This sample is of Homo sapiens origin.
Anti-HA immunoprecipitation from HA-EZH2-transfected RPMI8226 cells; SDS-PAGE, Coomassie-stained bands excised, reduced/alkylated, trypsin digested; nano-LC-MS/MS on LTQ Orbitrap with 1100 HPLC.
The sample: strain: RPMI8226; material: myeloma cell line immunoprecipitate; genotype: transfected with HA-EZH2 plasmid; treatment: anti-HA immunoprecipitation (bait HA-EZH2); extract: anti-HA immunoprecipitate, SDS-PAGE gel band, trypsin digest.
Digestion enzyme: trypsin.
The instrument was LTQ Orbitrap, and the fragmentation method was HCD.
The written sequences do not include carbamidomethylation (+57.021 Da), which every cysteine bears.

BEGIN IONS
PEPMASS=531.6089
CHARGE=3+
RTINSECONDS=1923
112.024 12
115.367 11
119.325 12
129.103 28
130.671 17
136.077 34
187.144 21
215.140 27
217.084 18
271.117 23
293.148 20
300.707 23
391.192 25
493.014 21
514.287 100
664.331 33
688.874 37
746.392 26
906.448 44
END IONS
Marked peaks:
217.084  b(2)
391.192  y(3)
664.331  y(6)
688.874  y(13)++
746.392  y(14)++
906.448  y(8)
Best candidate: TDGSVVKLESSVSER
Est. probability: 0.90
Formula: C65H113N19O27
Precursor error: -0.3 ppm
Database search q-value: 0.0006
Species: Homo sapiens
Neutral mass: 1591.805 Da